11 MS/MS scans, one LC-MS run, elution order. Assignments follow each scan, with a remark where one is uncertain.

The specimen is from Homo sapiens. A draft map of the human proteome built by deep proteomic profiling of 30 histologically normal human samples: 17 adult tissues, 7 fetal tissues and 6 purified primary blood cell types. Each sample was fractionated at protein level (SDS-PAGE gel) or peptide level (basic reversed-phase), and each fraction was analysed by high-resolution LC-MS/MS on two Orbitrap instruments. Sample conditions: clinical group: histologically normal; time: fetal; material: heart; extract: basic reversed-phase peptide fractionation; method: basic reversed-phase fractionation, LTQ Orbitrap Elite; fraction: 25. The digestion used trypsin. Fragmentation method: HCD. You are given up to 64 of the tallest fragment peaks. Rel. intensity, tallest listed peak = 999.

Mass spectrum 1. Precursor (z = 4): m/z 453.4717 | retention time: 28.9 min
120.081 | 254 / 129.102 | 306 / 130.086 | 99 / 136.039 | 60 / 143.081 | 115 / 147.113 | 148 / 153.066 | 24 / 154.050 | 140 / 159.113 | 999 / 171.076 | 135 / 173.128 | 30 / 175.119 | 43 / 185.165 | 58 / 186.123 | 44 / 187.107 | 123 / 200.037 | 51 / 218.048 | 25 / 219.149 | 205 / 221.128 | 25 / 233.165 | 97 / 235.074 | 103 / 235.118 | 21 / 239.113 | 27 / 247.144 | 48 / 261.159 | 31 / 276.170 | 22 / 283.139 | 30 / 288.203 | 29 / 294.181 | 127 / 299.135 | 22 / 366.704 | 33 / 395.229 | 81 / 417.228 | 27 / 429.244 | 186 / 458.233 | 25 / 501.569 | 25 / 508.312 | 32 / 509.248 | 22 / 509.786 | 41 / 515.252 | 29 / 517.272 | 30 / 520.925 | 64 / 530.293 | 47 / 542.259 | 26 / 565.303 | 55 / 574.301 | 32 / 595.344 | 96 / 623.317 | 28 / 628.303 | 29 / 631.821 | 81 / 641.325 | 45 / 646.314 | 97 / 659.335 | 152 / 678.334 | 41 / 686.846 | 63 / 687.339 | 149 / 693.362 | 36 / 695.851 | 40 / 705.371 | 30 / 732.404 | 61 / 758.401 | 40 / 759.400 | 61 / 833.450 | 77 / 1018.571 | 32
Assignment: SVSM[Oxidation]QDEGKTHSITFK
Confidence: 99%
Alternatives: none found
Mods: oxidation on M4
Species: Homo sapiens
Peak identities: Imm-F at 120.081 | y1-H2O at 129.102 | y1-NH3 at 130.086 | y1 at 147.113 | a2 at 159.113 | internal GK at 186.123 | b2 at 187.107 | internal SM[Oxidation] at 235.074 | internal TH at 239.113 | y2-H2O at 276.170 | y2 at 294.181 | y6 2+ at 366.704 | y3 at 395.229 | y7 2+ at 417.228 | y4 at 508.312 | y9 2+ at 509.786 | y14 3+ at 542.259 | y10-H2O 2+ at 565.303 | y5 at 595.344 | y11 2+ at 631.821 | y12-H2O 2+ at 686.846 | y12-NH3 2+ at 687.339 | y12 2+ at 695.851 | y6 at 732.404 | y7 at 833.450 | y9 at 1018.571

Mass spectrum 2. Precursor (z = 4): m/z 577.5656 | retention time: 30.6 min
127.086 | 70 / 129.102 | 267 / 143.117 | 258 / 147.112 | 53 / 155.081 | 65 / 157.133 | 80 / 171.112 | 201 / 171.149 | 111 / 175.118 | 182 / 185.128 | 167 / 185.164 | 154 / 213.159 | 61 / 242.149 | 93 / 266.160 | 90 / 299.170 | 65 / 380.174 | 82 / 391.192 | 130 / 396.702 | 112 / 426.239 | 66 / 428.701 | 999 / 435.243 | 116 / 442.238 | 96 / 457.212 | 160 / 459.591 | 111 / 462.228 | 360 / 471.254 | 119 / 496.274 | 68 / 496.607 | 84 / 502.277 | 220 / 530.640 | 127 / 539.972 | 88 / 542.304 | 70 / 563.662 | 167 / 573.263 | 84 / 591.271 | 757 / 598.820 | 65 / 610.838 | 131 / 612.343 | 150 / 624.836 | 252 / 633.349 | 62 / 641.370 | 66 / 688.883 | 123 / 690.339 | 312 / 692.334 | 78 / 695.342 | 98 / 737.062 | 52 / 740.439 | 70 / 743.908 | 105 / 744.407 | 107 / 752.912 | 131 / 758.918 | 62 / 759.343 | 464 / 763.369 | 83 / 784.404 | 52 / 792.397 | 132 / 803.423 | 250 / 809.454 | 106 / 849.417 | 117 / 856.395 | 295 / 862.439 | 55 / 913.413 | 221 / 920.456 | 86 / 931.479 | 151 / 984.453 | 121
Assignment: VVRQEKEELHKQLVEASER
Confidence: 99%
Alternatives: none found
Mods: none
Species: Homo sapiens
Peak identities: a2 at 171.149 | y1 at 175.118 | internal LV-CO at 185.164 | internal LV at 213.159 | internal QL at 242.149 | internal HK at 266.160 | y3 at 391.192 | b7-H2O 2+ at 426.239 | b7 2+ at 435.243 | b11 3+ at 459.591 | y4 at 462.228 | b12 3+ at 502.277 | b13 3+ at 539.972 | internal RQEK at 542.304 | y5-H2O at 573.263 | y5 at 591.271 | y10 2+ at 598.820 | b5 at 612.343 | b10 2+ at 624.836 | b11 2+ at 688.883 | y6 at 690.339 | b6 at 740.439 | b12-H2O 2+ at 743.908 | b12-H2O 2+ iso1 at 744.407 | b12 2+ at 752.912 | y13 2+ at 784.404 | y7 at 803.423 | b13 2+ at 809.454 | y8 at 931.479

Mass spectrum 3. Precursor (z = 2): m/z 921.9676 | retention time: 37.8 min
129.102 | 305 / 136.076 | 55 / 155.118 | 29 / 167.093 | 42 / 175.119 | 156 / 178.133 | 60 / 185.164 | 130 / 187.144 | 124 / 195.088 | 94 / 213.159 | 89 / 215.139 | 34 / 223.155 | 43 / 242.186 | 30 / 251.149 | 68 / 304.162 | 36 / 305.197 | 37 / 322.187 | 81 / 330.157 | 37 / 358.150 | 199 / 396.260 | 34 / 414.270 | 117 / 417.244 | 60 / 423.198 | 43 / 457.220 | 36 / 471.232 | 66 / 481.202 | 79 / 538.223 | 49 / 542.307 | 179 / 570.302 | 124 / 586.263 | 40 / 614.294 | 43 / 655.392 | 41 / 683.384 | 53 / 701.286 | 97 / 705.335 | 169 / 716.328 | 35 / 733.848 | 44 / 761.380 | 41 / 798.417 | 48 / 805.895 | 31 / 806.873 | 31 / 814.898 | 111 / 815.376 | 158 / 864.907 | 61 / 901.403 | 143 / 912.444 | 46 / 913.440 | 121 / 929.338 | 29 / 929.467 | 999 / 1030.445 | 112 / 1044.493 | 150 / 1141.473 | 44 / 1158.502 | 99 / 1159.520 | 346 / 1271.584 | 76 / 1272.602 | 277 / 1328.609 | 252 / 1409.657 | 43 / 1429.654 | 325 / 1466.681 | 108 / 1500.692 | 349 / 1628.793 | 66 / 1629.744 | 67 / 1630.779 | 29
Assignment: TLKATGLQEGTEYEFR
Confidence: 99%
Alternatives: none found
Mods: none
Species: Homo sapiens
Peak identities: Imm-Y at 136.076 | y1 at 175.119 | a2 at 187.144 | b2 at 215.139 | y2 at 322.187 | b4-H2O at 396.260 | b4 at 414.270 | y4 at 614.294 | b14 2+ at 761.380 | y14-H2O 2+ at 805.895 | y14 2+ at 814.898 | y7 at 901.403 | y8 at 1030.445 | y9-NH3 at 1141.473 | y9 at 1158.502 | y10 at 1271.584 | y11 at 1328.609 | y12 at 1429.654 | y13 at 1500.692 | y14 at 1628.793

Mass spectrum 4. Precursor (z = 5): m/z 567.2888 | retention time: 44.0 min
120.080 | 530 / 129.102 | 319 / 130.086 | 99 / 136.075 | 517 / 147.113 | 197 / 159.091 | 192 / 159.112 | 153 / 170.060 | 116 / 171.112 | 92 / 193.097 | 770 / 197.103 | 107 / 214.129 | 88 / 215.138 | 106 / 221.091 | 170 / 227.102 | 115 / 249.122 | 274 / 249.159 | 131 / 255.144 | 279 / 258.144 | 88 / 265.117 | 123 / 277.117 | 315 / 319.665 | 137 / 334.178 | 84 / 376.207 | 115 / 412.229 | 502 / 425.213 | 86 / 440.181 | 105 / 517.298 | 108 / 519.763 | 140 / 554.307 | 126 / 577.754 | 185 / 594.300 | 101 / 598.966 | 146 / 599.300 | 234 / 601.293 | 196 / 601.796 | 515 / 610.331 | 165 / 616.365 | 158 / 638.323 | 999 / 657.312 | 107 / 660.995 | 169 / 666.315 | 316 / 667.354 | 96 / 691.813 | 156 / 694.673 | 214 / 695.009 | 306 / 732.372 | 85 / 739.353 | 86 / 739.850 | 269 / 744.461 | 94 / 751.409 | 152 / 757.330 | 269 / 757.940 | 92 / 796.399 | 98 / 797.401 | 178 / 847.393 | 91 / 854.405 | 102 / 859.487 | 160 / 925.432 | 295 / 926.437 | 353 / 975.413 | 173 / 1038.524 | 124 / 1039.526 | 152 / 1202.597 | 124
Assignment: GRPTPEITWSREEGEFTDKVQIEK
Confidence: 99%
Alternatives: none found
Mods: none
Species: Homo sapiens
Peak identities: Imm-F at 120.080 | y1-H2O at 129.102 | y1-NH3 at 130.086 | y1 at 147.113 | Imm-W at 159.091 | b2-NH3 at 197.103 | b2 at 214.129 | b5 2+ at 255.144 | y2-H2O at 258.144 | b6 2+ at 319.665 | b7 2+ at 376.207 | b4 at 412.229 | y4 at 517.298 | y9 2+ at 554.307 | y15 3+ at 598.966 | y15 3+ iso1 at 599.300 | a6 at 610.331 | y5 at 616.365 | b6 at 638.323 | y16 3+ at 660.995 | y17 3+ at 694.673 | y17 3+ iso1 at 695.009 | y18 3+ at 732.372 | y6 at 744.461 | b7 at 751.409 | b15-H2O 2+ at 854.405 | y7 at 859.487 | b9 at 1038.524 | b9 iso1 at 1039.526

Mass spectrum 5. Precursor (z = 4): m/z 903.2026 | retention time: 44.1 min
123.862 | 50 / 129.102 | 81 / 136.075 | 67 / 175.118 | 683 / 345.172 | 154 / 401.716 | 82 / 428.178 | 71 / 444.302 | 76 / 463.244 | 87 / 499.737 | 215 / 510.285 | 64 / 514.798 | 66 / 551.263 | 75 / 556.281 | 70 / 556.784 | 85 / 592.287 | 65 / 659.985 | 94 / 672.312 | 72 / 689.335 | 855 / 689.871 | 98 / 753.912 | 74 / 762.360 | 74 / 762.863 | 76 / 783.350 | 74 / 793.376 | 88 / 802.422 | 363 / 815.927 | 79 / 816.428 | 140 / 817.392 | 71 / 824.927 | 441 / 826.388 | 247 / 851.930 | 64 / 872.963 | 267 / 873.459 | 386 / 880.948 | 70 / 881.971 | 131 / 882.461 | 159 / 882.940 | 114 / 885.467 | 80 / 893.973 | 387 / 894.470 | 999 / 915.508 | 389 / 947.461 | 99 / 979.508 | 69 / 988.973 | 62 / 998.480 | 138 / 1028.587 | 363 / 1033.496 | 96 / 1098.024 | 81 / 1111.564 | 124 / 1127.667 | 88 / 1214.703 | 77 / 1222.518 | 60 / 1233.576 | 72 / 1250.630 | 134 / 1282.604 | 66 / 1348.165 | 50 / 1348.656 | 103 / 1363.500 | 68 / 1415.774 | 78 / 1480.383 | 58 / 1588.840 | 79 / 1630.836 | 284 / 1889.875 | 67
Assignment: KAM[Oxidation]KDGVHDIPEDAQLETAENSSVIIIPEC[Carbamidomethyl]KR
Confidence: 99%
Alternatives: none found
Mods: oxidation on M3 and carbamidomethylation on C30
Species: Homo sapiens
Peak identities: y1 at 175.118 | y5 2+ at 345.172 | y6 2+ at 401.716 | y3 at 463.244 | b9 2+ at 499.737 | y8 2+ at 514.798 | b15 3+ at 551.263 | b10 2+ at 556.281 | b10 2+ iso1 at 556.784 | y4 at 592.287 | y5-NH3 at 672.312 | y5 at 689.335 | b14 2+ at 762.360 | b14 2+ iso1 at 762.863 | y6 at 802.422 | b15-H2O 2+ at 817.392 | b15 2+ at 826.388 | b16 2+ at 882.940 | y7 at 915.508 | b17 2+ at 947.461 | b18-H2O 2+ at 988.973 | b9 at 998.480 | y8 at 1028.587 | b19 2+ at 1033.496 | b20 2+ at 1098.024 | b10 at 1111.564 | y9 at 1127.667 | y10 at 1214.703 | b23-NH3 2+ at 1233.576 | b24-H2O 2+ at 1282.604 | b25 2+ at 1348.165 | b25 2+ iso1 at 1348.656 | y12 at 1415.774

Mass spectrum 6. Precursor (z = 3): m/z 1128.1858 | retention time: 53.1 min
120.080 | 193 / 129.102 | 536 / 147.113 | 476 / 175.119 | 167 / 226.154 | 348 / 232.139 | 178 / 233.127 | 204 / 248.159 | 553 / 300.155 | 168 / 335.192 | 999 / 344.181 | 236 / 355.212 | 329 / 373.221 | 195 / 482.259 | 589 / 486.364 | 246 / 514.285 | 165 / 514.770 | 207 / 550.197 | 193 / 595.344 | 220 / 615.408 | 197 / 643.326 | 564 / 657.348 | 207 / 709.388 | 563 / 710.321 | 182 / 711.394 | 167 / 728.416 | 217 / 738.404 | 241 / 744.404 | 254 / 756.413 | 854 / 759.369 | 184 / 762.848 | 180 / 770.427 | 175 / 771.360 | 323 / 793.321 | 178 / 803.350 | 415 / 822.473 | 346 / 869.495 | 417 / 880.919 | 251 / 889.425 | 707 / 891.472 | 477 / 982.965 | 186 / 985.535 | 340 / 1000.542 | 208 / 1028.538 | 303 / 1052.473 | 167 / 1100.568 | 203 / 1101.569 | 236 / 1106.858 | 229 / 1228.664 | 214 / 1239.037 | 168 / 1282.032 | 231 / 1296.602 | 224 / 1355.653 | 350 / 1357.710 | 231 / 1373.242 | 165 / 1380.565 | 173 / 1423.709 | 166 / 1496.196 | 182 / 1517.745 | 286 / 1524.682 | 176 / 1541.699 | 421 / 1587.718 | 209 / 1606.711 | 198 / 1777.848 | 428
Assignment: KPFGNSLFHM[Oxidation]EDGEPYC[Carbamidomethyl]EKDYINLFSTK
Confidence: 99%
Alternatives: none found
Mods: oxidation on M10 and carbamidomethylation on C17
Species: Homo sapiens
Peak identities: Imm-F at 120.080 | y1-H2O at 129.102 | y1 at 147.113 | b2 at 226.154 | y2 at 248.159 | y3 at 335.192 | b3-H2O at 355.212 | b3 at 373.221 | y4 at 482.259 | b9 2+ at 514.770 | internal EPYC[Carbamidomethyl] at 550.197 | y5 at 595.344 | y6 at 709.388 | b12 2+ at 710.321 | b7 at 744.404 | y12 2+ at 759.369 | internal PYC[Carbamidomethyl]EKD at 793.321 | b14 2+ at 803.350 | y7 at 822.473 | y14-NH3 2+ at 880.919 | y14 2+ at 889.425 | b8 at 891.472 | y8 at 985.535 | a9 at 1000.542 | b9 at 1028.538 | y9 at 1100.568 | y9 iso1 at 1101.569 | prec-CH4SO 3+ at 1106.858 | y10 at 1228.664 | y11 at 1357.710 | y12 at 1517.745 | b25 2+ at 1524.682 | b14-CH4SO at 1541.699 | y14 at 1777.848

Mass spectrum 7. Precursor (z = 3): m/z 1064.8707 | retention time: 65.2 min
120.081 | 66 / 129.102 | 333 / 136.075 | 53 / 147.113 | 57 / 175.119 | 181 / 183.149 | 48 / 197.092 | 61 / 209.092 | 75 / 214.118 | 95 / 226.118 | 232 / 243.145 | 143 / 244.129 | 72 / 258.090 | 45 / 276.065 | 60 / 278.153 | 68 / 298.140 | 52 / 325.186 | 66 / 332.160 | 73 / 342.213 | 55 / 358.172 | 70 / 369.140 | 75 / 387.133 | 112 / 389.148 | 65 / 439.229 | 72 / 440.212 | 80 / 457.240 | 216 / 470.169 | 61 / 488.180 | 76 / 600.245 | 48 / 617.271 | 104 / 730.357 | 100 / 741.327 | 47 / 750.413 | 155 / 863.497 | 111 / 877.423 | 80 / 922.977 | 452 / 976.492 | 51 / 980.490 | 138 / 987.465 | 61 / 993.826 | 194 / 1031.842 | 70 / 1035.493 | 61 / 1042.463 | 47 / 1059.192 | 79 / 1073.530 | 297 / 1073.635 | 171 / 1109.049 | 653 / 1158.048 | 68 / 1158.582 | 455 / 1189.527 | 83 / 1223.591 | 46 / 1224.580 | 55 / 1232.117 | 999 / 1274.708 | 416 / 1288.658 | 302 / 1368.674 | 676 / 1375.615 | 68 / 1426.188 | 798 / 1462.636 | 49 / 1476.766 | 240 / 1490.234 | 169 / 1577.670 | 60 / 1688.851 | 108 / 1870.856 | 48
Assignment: VNKDC[Carbamidomethyl]IFVAWDRPDSDGGSPIIGYLIER
Confidence: 99%
Alternatives: none found
Mods: carbamidomethylation on C5
Species: Homo sapiens
Peak identities: Imm-F at 120.081 | Imm-Y at 136.075 | y1 at 175.119 | b2-NH3 at 197.092 | b2 at 214.118 | internal NK at 243.145 | internal KD at 244.129 | internal DC[Carbamidomethyl] at 276.065 | b3-NH3 at 325.186 | b3 at 342.213 | internal NKD at 358.172 | internal DC[Carbamidomethyl]I at 389.148 | b4-H2O at 439.229 | b4-NH3 at 440.212 | b4 at 457.240 | b5-NH3 at 600.245 | b5 at 617.271 | b6 at 730.357 | y6 at 750.413 | y7 at 863.497 | b7 at 877.423 | y17 2+ at 922.977 | b8 at 976.492 | y18 2+ at 980.490 | y26 3+ at 993.826 | y27 3+ at 1031.842 | prec-NH3 3+ at 1059.192 | y19 2+ at 1073.530 | y9 at 1073.635 | y20 2+ at 1109.049 | y21 2+ at 1158.582 | y22 2+ at 1232.117 | y12 at 1274.708 | y23 2+ at 1288.658 | y24 2+ at 1368.674 | y25 2+ at 1426.188 | y14 at 1476.766 | y26 2+ at 1490.234 | y16 at 1688.851

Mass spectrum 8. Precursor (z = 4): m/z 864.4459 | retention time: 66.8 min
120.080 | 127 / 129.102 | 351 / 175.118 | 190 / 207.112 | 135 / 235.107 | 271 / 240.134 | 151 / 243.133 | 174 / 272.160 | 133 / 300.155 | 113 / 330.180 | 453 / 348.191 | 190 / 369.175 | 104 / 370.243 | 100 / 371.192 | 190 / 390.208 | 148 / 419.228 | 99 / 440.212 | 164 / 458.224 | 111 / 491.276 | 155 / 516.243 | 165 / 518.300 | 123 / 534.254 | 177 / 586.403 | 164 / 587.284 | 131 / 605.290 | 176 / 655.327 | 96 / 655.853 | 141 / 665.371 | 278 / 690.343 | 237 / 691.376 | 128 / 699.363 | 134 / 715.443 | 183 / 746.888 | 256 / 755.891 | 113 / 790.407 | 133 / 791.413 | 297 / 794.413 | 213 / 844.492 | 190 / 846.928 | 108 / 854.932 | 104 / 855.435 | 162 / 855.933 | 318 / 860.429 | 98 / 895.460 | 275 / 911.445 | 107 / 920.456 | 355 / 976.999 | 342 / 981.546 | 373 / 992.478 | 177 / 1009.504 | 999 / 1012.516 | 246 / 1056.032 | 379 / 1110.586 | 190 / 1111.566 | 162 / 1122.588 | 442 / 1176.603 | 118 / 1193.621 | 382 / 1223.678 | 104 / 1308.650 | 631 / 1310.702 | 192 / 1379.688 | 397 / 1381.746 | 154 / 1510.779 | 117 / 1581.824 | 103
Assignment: KQLEAEKM[Oxidation]ELQSALEEAEASLEHEEGKILR
Confidence: 99%
Alternatives: none found
Mods: oxidation on M8
Species: Homo sapiens
Peak identities: b2-H2O 2+ at 120.080 | y1 at 175.118 | b2-NH3 at 240.134 | internal LE at 243.133 | internal SAL at 272.160 | b3 at 370.243 | internal QLE at 371.192 | internal EAEK at 458.224 | y8 2+ at 491.276 | y5 at 586.403 | y11 2+ at 655.853 | y12 2+ at 691.376 | b6 at 699.363 | y6 at 715.443 | y13-H2O 2+ at 746.888 | y13 2+ at 755.891 | y14 2+ at 791.413 | y7 at 844.492 | y15-H2O 2+ at 846.928 | y15 2+ at 855.933 | y16-H2O 2+ at 911.445 | y16 2+ at 920.456 | y17 2+ at 976.999 | y8 at 981.546 | y18 2+ at 1012.516 | y19 2+ at 1056.032 | y9 at 1110.586 | y21 2+ at 1176.603 | y10 at 1223.678 | y11 at 1310.702 | y12 at 1381.746 | y13 at 1510.779 | y14 at 1581.824

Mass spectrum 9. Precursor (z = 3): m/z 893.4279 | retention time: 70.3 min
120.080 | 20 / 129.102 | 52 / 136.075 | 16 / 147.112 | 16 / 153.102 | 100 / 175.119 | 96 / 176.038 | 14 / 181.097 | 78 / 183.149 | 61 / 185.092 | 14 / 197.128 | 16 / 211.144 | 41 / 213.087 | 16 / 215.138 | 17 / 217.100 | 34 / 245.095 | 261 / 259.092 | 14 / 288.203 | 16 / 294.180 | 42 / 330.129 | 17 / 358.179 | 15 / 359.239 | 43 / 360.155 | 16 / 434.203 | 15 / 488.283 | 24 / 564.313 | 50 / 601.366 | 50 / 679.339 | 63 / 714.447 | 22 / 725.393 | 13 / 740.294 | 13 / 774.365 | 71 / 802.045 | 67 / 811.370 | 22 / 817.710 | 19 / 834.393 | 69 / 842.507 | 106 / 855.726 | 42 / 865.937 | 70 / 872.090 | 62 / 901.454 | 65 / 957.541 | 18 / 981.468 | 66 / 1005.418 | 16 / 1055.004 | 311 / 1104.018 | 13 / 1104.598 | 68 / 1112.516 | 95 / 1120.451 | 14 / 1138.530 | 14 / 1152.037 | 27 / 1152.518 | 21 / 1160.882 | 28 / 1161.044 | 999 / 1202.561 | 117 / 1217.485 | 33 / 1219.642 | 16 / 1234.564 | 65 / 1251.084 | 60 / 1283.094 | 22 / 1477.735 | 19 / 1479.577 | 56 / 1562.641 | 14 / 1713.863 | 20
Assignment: IPM[Oxidation]PDFC[Carbamidomethyl]APREEDFDQLLEALR
Confidence: 99%
Alternatives: none found
Mods: oxidation on M3 and carbamidomethylation on C7
Species: Homo sapiens
Peak identities: Imm-F at 120.080 | y1 at 175.119 | a2 at 183.149 | internal PD-CO at 185.092 | b2 at 211.144 | internal PD at 213.087 | internal PM[Oxidation]-CO at 217.100 | internal PM[Oxidation] at 245.095 | internal EE at 259.092 | y2 at 288.203 | b3-CH4SO at 294.180 | b3 at 358.179 | y3 at 359.239 | internal PDF at 360.155 | y4 at 488.283 | y5 at 601.366 | y6 at 714.447 | y19 3+ at 774.365 | y7 at 842.507 | y21 3+ at 855.726 | y14 2+ at 865.937 | prec-CH4SO 3+ at 872.090 | y15 2+ at 901.454 | y8 at 957.541 | y16 2+ at 981.468 | y17 2+ at 1055.004 | y18-NH3 2+ at 1104.018 | y9 at 1104.598 | y18 2+ at 1112.516 | y19-H2O 2+ at 1152.037 | y19-NH3 2+ at 1152.518 | y19 2+ at 1161.044 | y20-CH4SO 2+ at 1202.561 | y10 at 1219.642 | y20 2+ at 1234.564 | y21-CH4SO 2+ at 1251.084 | y21 2+ at 1283.094

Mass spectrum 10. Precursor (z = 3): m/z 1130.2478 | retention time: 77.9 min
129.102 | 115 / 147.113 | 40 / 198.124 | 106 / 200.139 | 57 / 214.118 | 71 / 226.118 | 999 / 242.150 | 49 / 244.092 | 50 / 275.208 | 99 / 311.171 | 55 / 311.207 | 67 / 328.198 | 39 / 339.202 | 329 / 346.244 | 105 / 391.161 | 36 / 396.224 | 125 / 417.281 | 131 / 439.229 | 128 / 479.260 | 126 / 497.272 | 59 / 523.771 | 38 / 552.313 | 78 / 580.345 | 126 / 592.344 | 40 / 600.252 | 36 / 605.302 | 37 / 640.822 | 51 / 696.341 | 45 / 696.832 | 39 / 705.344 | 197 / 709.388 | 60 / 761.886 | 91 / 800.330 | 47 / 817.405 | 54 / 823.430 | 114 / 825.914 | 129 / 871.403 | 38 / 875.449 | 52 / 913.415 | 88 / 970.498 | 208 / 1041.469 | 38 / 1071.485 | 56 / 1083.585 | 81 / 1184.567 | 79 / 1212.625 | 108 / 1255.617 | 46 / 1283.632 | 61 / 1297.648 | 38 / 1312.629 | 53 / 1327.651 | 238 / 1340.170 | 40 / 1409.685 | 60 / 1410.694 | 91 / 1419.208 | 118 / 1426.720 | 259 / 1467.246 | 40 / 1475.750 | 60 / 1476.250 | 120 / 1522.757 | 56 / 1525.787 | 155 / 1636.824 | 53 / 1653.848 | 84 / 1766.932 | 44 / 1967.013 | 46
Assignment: [Carbamyl]-GLPQLGTLGAGNHYAEIQVVDEIFNEYAAKK
Confidence: 99%
Alternatives: none found
Mods: carbamylation on the N-terminus
Species: Homo sapiens
Peak identities: y1-H2O at 129.102 | y1 at 147.113 | internal PQ-CO at 198.124 | internal AK at 200.139 | b2 at 214.118 | internal PQ at 226.118 | internal QL at 242.150 | internal NE at 244.092 | y2 at 275.208 | b3 at 311.171 | internal LPQ at 339.202 | y3 at 346.244 | internal FNE at 391.161 | internal PQLG at 396.224 | y4 at 417.281 | b4 at 439.229 | internal PQLGT at 497.272 | b5 at 552.313 | y5 at 580.345 | y12-NH3 2+ at 705.344 | y6 at 709.388 | y7 at 823.430 | y15-NH3 2+ at 875.449 | y8 at 970.498 | y9 at 1083.585 | y10 at 1212.625 | y11 at 1327.651 | y24 2+ at 1340.170 | y12-NH3 at 1409.685 | y26-NH3 2+ at 1410.694 | y26 2+ at 1419.208 | y12 at 1426.720 | y27-NH3 2+ at 1467.246 | y27 2+ at 1475.750 | y27 2+ iso1 at 1476.250 | y13 at 1525.787 | y14-NH3 at 1636.824 | y14 at 1653.848 | y15 at 1766.932 | y17 at 1967.013

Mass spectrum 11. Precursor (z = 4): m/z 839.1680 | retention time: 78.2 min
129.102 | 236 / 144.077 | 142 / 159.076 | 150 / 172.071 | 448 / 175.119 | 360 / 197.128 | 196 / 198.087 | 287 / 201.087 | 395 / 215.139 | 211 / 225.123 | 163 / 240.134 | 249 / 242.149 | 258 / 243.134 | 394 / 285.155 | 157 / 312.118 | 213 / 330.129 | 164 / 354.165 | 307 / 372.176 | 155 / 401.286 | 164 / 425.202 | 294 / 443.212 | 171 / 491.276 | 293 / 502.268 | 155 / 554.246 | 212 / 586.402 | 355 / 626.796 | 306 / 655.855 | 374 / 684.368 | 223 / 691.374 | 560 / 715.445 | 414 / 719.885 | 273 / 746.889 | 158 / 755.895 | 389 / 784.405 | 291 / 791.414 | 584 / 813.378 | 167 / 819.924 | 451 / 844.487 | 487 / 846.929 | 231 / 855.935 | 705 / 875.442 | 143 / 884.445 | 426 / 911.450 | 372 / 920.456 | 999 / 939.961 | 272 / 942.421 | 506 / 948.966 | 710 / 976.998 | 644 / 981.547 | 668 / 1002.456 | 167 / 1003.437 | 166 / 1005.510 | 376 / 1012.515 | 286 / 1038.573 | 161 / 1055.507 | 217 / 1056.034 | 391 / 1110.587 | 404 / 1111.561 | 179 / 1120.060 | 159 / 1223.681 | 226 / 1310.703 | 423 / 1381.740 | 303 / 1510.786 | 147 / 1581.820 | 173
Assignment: [Carbamyl]-QLEAEKMELQSALEEAEASLEHEEGKILR
Confidence: 70%
Alternatives: QLEAEK[Carbamyl]MELQSALEEAEASLEHEEGKILR 30%
Species: Homo sapiens
Peak identities for the first candidate: a1 at 144.077 | internal SA at 159.076 | b1 at 172.071 | y1 at 175.119 | internal EA at 201.087 | internal LE-CO at 215.139 | internal LE-H2O at 225.123 | internal LQ at 242.149 | internal LE at 243.134 | b2 at 285.155 | internal EAE-H2O at 312.118 | internal EAE at 330.129 | internal LEE-H2O at 354.165 | internal LEE at 372.176 | y3 at 401.286 | internal LEAE at 443.212 | y8 2+ at 491.276 | internal KMEL at 502.268 | y5 at 586.402 | y11 2+ at 655.855 | y12 2+ at 691.374 | y6 at 715.445 | y13-H2O 2+ at 746.889 | y13 2+ at 755.895 | y14 2+ at 791.414 | y7 at 844.487 | y15-H2O 2+ at 846.929 | y15 2+ at 855.935 | y16-H2O 2+ at 911.450 | y16 2+ at 920.456 | b25 3+ at 942.421 | y17 2+ at 976.998 | y8 at 981.547 | b8 at 1002.456 | y18 2+ at 1012.515 | y19 2+ at 1056.034 | y9 at 1110.587 | y20 2+ at 1120.060 | y10 at 1223.681 | y11 at 1310.703 | y12 at 1381.740 | y13 at 1510.786 | y14 at 1581.820